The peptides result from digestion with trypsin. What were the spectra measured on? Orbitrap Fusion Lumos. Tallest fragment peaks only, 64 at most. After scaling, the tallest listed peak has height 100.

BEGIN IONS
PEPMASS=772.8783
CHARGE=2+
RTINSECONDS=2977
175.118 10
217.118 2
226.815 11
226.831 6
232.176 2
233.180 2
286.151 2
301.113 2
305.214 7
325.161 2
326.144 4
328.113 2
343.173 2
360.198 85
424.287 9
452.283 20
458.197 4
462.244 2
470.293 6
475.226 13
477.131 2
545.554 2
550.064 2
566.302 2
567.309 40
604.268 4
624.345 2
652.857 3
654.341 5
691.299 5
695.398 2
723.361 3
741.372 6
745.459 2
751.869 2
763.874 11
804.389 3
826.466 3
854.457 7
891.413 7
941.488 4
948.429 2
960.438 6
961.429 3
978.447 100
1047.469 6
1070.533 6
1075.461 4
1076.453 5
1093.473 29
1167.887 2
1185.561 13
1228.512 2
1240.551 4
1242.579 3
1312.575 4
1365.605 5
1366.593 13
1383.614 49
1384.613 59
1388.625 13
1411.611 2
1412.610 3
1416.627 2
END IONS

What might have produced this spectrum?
{"(+304.21)-FN(+0.98)SSLSEDGQR": "99%"}

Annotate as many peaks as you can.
{"175.118": "y1", "286.151": "y2-NH3", "301.113": "internal-DGQ", "305.214": "intact tag", "343.173": "y3-NH3", "360.198": "y3", "424.287": "a1", "452.283": "b1", "458.197": "y4-NH3", "475.226": "y4", "567.309": "b2", "604.268": "y5", "654.341": "b3", "691.299": "y6", "723.361": "b4-H2O", "741.372": "b4", "763.874": "precursor-H2O++", "804.389": "y7", "826.466": "a5", "854.457": "b5", "891.413": "y8", "941.488": "b6", "960.438": "y9-H2O", "961.429": "y9-NH3", "978.447": "y9", "1070.533": "b7", "1075.461": "y10-H2O", "1076.453": "y10-NH3", "1093.473": "y10", "1185.561": "b8", "1242.579": "b9"}

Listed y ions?
y1, y3, y4, y5, y6, y7, y8, y9 and y10.